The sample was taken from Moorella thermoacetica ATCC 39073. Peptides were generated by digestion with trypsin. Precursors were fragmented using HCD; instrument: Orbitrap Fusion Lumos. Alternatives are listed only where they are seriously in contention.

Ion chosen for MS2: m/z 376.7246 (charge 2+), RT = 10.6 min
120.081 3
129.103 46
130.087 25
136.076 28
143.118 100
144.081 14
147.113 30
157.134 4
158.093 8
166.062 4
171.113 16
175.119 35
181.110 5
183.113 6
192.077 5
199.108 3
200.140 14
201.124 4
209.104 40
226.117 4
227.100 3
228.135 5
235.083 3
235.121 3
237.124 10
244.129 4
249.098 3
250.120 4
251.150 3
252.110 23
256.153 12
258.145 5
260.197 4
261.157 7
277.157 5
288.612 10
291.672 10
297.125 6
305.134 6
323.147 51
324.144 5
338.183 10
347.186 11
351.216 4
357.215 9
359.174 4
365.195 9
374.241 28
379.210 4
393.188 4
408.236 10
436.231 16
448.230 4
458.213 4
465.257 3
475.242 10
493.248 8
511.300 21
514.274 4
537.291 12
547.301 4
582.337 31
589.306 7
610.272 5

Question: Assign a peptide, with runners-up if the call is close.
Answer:
#1 GLAHNIK (99%)

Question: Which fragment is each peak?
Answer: 143.118 is a(2), 323.147 is int AHN, 129.103 is y(1)-H2O, 582.337 is y(5), 147.113 is y(1), 374.241 is y(3), 130.087 is y(1)-NH3, 511.300 is y(4), 171.113 is b(2), 436.231 is int LAHN, 256.153 is y(4)^2, 291.672 is y(5)^2, 475.242 is b(5)-H2O, 357.215 is y(3)-NH3, 365.195 is int HNI, 493.248 is b(5), 589.306 is b(6)-NH3, 260.197 is y(2), 379.210 is b(4), 351.216 is a(4), 465.257 is a(5)

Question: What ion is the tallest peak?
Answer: It is a(2) at m/z 143.118: the first 2 residues (GL), charge 1+, minus CO.

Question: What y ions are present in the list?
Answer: y1, y2, y3, y4 and y5.